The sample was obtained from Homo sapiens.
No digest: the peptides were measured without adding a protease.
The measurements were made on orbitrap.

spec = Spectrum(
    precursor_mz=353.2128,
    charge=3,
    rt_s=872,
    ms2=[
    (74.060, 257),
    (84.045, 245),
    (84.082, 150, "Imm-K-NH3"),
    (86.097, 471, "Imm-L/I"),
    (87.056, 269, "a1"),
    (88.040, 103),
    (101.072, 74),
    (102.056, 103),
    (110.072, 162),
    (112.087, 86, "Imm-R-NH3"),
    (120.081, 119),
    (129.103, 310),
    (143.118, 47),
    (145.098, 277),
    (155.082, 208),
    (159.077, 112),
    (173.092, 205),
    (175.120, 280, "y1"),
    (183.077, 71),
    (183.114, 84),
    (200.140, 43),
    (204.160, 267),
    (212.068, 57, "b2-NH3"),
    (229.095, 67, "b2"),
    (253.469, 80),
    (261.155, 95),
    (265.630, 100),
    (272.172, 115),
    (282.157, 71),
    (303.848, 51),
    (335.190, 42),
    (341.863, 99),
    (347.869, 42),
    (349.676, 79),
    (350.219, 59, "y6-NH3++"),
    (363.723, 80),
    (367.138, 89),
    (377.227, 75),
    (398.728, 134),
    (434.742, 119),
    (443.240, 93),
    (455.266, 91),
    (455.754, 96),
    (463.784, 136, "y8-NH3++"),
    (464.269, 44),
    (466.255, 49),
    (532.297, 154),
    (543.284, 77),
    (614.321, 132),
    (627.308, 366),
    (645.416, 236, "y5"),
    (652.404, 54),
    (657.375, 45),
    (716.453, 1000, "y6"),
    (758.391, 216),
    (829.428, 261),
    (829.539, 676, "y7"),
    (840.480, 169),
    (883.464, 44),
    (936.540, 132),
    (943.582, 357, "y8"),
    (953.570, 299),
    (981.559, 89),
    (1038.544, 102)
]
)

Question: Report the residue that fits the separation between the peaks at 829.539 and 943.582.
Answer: The gap is 114.043, which matches asparagine (N), residue mass 114.043.

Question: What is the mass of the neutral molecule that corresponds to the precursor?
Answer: First m/z − 1.00728, then × 3: 1056.617 Da.

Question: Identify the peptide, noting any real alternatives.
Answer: NNIAVRKSR
P(correct): 99%
Not ruled out: none